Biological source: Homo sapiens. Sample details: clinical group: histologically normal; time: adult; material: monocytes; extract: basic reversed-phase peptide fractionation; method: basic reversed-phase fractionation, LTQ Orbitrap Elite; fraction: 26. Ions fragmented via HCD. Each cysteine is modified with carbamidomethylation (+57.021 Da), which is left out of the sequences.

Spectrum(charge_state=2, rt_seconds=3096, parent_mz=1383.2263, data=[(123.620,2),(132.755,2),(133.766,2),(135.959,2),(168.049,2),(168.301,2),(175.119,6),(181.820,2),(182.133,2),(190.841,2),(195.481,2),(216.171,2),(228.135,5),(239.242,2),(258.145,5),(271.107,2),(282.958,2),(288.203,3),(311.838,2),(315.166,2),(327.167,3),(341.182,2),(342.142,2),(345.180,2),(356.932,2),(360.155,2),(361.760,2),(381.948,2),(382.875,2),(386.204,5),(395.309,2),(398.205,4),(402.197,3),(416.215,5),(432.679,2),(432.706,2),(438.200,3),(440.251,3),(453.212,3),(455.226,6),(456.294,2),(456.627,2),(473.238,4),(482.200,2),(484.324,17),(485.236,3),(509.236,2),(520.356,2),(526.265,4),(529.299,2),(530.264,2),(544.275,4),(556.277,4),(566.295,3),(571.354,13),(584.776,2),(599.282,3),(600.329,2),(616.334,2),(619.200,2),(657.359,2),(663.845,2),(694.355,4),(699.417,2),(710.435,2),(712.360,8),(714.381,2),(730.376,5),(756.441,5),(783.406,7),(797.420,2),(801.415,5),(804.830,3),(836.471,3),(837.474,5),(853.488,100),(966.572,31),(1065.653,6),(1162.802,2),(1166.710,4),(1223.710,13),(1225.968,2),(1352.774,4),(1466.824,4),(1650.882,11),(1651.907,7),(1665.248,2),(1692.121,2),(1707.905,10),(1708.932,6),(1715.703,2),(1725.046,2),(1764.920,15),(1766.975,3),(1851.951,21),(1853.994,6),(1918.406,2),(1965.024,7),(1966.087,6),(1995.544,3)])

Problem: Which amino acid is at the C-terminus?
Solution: R = arginine.

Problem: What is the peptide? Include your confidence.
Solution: SAVQSGSLALSGGPSNEGTVLPGQSPVLR (confidence 99%)

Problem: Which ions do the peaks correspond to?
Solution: 853.488 y8+, 966.572 y9+, 1851.951 y19+, 484.324 y4+, 1764.920 y18+, 1223.710 y12+, 571.354 y5+, 1650.882 y16+, 1707.905 y17+, 712.360 b8-H2O+, 1965.024 y20+, 783.406 b9-H2O+, 455.226 b5-H2O+, 1065.653 y10+, 175.119 y1+, 756.441 y7+, 258.145 b3+, 228.135 internal VQ, 730.376 b8+, 386.204 b4+, 801.415 b9+, 473.238 b5+, 1166.710 y11+, 1352.774 y13+, 1466.824 y14+, 288.203 y2+, 599.282 b7-H2O+, 836.471 y8-NH3+, 566.295 internal PGQSPV, 699.417 y6+, 530.264 b6+, 345.180 internal SGSL, 360.155 internal QSGS, 315.166 internal VQS

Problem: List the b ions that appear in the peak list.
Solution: b3, b4, b5, b6, b8 and b9.